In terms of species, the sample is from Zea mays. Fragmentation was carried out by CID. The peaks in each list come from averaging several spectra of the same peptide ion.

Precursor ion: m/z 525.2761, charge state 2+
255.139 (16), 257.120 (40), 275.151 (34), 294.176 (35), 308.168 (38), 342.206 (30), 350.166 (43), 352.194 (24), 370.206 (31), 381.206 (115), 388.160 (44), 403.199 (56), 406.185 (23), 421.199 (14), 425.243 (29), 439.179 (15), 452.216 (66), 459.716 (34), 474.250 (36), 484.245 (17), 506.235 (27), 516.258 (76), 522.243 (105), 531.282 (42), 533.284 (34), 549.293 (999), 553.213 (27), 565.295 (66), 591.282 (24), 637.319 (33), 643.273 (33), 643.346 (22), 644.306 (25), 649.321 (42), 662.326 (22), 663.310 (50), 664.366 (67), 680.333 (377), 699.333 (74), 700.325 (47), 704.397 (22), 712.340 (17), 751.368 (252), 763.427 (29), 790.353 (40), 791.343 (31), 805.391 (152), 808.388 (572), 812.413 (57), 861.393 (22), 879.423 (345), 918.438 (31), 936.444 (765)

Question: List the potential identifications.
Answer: LGAGAMPASFK
Probability: 99%

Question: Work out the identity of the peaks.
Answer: y5 = 549.293 | y10 = 936.444 | y8 = 808.388 | y6 = 680.333 | y9 = 879.423 | y7 = 751.368 | y3 = 381.206 | precursor-H2O++ = 516.258 | y6-NH3 = 663.310 | y5-H2O = 531.282 | int(GAGA) = 257.120 | y2 = 294.176 | y10-H2O++ = 459.716 | y5++ = 275.151 | b5 = 370.206 | y10-H2O = 918.438 | a5 = 342.206 | b5-H2O = 352.194 | y6-H2O = 662.326

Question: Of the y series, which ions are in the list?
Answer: y2, y3, y5, y6, y7, y8, y9 and y10.

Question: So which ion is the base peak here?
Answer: The ion y5 gives the peak at m/z 549.293; it corresponds to the last 5 residues (PASFK), charge 1+.